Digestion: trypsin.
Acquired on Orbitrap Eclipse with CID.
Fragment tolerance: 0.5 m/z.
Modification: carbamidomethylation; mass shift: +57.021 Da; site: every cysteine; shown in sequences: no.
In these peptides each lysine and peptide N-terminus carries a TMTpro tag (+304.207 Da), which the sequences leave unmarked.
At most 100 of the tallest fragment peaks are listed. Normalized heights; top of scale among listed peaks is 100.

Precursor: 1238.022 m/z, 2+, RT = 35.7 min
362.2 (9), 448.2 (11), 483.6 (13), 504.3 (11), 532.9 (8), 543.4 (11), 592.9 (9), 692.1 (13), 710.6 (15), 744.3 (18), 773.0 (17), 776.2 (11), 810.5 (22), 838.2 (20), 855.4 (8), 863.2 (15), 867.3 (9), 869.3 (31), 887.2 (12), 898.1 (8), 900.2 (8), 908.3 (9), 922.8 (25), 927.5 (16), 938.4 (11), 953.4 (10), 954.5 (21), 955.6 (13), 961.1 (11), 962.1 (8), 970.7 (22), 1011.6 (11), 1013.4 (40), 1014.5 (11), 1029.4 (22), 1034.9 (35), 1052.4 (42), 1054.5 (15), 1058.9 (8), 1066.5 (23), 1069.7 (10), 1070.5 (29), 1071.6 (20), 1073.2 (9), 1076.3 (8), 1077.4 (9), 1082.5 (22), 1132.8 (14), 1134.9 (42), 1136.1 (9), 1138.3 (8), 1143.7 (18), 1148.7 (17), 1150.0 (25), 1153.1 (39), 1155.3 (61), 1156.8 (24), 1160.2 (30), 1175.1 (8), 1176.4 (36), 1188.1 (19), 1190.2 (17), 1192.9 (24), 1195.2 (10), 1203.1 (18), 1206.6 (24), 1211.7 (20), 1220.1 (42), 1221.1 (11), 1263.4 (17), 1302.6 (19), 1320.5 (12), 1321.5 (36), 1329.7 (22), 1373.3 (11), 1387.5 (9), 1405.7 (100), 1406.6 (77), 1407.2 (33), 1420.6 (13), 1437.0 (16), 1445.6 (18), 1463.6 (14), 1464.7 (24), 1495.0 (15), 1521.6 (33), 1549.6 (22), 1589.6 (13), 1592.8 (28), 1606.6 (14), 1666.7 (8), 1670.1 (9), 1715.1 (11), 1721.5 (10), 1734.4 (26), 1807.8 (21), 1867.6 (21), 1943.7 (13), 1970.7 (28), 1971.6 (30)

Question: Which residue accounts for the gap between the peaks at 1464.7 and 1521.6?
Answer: For a gap of 56.9, the match is glycine (G), with residue mass 57.0.

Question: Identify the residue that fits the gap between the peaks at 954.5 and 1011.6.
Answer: The spacing comes out at 57.1. That corresponds to glycine (G), residue mass 57.0.

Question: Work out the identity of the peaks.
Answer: b1 (362.2) | y7 or a3 (448.2) | b7 (810.5) | b8 (867.3) | y12 (869.3) | y13-H2O (908.3) | b9 (954.5) | b9 13C (955.6) | b10 (1011.6) | y14 (1013.4) | y14 13C (1014.5) | y15 (1070.5) | y15 13C (1071.6) | b12 (1155.3) | y17-H2O (1302.6) | y17 (1320.5) | b14-H2O (1387.5) | b14 (1405.7) | b14 13C (1406.6) | y18 (1407.2) | y19 (1464.7) | y20 (1521.6) | b16 (1549.6) | b17 (1606.6) | b20 (1807.8) | b21 (1970.7) | b21 13C (1971.6)

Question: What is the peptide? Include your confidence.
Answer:
1) GGGGGGYGSGGSSYGSGGGSYGSGGGGGG (prob. 99%)

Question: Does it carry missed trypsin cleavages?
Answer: None present.

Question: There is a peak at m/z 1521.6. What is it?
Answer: At m/z 1521.6: y20, corresponding to the last 20 residues (GGSSYGSGGGSYGSGGGGGG), charge 1+.

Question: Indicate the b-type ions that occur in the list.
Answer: b1, b7, b8, b9, b10, b12, b14, b16, b17, b20 and b21.

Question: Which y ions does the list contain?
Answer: y12, y14, y15, y17, y18, y19 and y20.